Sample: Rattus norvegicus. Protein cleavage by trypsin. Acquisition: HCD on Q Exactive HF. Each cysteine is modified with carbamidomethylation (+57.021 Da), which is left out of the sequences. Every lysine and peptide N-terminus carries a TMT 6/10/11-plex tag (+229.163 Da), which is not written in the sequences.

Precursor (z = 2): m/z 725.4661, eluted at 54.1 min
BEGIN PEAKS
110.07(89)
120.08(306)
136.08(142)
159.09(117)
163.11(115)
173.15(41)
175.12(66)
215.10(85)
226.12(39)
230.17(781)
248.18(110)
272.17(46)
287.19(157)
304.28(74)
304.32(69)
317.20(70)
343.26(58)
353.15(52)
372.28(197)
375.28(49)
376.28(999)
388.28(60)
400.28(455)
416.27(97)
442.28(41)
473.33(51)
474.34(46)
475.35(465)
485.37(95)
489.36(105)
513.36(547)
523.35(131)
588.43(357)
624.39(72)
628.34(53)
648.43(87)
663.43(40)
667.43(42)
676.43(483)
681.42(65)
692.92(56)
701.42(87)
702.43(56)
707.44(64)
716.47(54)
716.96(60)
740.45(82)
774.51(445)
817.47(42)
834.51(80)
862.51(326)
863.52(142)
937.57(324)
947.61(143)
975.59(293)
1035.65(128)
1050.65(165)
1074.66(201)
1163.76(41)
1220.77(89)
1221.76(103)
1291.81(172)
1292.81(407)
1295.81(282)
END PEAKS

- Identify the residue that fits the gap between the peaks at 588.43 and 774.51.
  A gap of 186.08 fits tryptophan (W), residue mass 186.08.

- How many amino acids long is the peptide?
  Its length is 8 residues.

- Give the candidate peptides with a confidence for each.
  GLLYWIVK
Estimated probability: 0.99
Alternative assignments: nothing close

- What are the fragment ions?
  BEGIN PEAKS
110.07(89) [unassigned]
120.08(306) [unassigned]
136.08(142) [immonium Y]
159.09(117) [immonium W]
163.11(115) [unassigned]
173.15(41) [unassigned]
175.12(66) [unassigned]
215.10(85) [unassigned]
226.12(39) [unassigned]
230.17(781) [whole tag]
248.18(110) [unassigned]
272.17(46) [unassigned]
287.19(157) [b(1)]
304.28(74) [unassigned]
304.32(69) [unassigned]
317.20(70) [unassigned]
343.26(58) [unassigned]
353.15(52) [unassigned]
372.28(197) [a(2)]
375.28(49) [unassigned]
376.28(999) [y(1)]
388.28(60) [unassigned]
400.28(455) [b(2)]
416.27(97) [unassigned]
442.28(41) [unassigned]
473.33(51) [unassigned]
474.34(46) [unassigned]
475.35(465) [y(2)]
485.37(95) [a(3)]
489.36(105) [unassigned]
513.36(547) [b(3)]
523.35(131) [unassigned]
588.43(357) [y(3)]
624.39(72) [unassigned]
628.34(53) [unassigned]
648.43(87) [a(4)]
663.43(40) [unassigned]
667.43(42) [unassigned]
676.43(483) [b(4)]
681.42(65) [unassigned]
692.92(56) [unassigned]
701.42(87) [unassigned]
702.43(56) [unassigned]
707.44(64) [unassigned]
716.47(54) [prec-H2O++]
716.96(60) [prec-NH3++]
740.45(82) [unassigned]
774.51(445) [y(4)]
817.47(42) [unassigned]
834.51(80) [a(5)]
862.51(326) [b(5)]
863.52(142) [unassigned]
937.57(324) [y(5)]
947.61(143) [unassigned]
975.59(293) [b(6)]
1035.65(128) [unassigned]
1050.65(165) [y(6)]
1074.66(201) [b(7)]
1163.76(41) [unassigned]
1220.77(89) [unassigned]
1221.76(103) [unassigned]
1291.81(172) [unassigned]
1292.81(407) [unassigned]
1295.81(282) [unassigned]
END PEAKS

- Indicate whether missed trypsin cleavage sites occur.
  The peptide contains none.

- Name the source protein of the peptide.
  Pro-cathepsin H (Ctsh, P00786), residues 291 to 298.